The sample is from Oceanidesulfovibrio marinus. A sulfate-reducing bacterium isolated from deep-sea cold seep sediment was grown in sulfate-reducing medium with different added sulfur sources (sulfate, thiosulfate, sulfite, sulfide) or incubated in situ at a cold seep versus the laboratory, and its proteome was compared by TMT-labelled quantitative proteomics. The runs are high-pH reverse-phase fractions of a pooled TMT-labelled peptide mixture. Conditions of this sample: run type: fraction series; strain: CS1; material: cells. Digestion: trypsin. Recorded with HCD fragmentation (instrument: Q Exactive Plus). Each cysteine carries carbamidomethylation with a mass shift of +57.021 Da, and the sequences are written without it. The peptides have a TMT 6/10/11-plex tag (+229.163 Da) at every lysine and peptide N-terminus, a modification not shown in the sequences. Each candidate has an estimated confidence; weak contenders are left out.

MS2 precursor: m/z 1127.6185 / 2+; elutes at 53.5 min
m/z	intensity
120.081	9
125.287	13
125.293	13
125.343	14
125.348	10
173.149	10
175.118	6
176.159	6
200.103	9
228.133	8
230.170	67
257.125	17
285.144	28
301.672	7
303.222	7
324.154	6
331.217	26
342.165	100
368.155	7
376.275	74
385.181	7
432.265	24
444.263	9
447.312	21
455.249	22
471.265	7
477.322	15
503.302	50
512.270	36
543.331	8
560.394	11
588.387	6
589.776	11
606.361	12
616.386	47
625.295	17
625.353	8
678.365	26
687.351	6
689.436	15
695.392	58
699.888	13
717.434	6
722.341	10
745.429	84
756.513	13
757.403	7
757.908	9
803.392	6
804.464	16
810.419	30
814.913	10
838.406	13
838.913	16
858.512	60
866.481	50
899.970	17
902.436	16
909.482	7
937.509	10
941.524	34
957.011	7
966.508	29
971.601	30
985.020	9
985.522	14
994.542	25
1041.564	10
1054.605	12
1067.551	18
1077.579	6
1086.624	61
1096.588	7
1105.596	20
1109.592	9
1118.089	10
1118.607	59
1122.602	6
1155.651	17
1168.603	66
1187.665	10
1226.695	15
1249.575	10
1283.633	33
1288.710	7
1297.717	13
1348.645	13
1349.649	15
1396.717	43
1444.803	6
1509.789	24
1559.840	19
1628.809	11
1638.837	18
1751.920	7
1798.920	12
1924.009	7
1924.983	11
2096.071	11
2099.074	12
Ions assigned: [(745.429, "b5"), (376.275, "y1"), (230.170, "intact tag"), (1168.603, "y8"), (1086.624, "b8"), (858.512, "b6"), (1118.607, "p-H2O 2+"), (695.392, "y3"), (503.302, "b3"), (616.386, "b4"), (1396.717, "y10"), (1283.633, "y9"), (810.419, "y4"), (971.601, "b7"), (966.508, "y6"), (331.217, "b1"), (678.365, "y3-NH3"), (432.265, "b2"), (1509.789, "y11"), (1559.840, "b13"), (1638.837, "y12"), (1067.551, "y7"), (477.322, "y2"), (1187.665, "b9"), (1751.920, "y13"), (303.222, "a1"), (1924.009, "y15"), (909.482, "y5"), (1288.710, "b10"), (588.387, "a4"), (717.434, "a5"), (1444.803, "b12")]
Call: TTALEILDTTGVDW(diox)TK (prob. 0.90)
Cleavages seen: 15 of 15 | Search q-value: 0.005 | From protein: Small ribosomal subunit protein uS13 (rpsM, A0A6P1ZCU5) | Organism: Oceanidesulfovibrio marinus | Neutral mass: 2253.222 Da | Residues the ladder does not order: none